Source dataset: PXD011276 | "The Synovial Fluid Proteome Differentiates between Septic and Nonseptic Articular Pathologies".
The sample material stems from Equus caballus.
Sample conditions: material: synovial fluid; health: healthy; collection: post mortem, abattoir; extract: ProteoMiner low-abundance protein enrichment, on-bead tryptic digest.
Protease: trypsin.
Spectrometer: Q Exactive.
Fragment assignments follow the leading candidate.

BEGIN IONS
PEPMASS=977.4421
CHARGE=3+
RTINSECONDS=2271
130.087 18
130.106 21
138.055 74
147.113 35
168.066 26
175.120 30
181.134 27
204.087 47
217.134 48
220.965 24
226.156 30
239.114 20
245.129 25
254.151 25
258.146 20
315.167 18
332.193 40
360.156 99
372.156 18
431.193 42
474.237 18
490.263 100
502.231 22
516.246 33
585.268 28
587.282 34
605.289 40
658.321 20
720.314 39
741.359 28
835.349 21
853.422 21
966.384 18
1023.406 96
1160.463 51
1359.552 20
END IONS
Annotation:
ion	m/z
y1 +K	147.113
y3 +GQ	332.193
y5 +GT	490.263
y6 +D	605.289
y7 +D	720.314
y8 +D	835.349
y9 +M	966.384
y10 +G	1023.406
y11 +H	1160.463
y13 +AQ	1359.552
b2 +[+57.0215]-VP	254.151
b4 +FD	516.246
b5 +A	587.282
b6 +A	658.321
y1-NH3	130.087
y2-NH3	258.146
y3-NH3	315.167
b7-H2O	741.359
a2	226.156
internal PF-CO	217.134
internal HT	239.114
internal PF	245.129
internal PFD	360.156
internal PFDA	431.193
internal PFDAA	502.231
Proposed peptide: [+57.0215]-VPFDAATLHTSTAMAAQHGMDDDGTGQK
Match probability: 0.75
Lower-ranked matches: -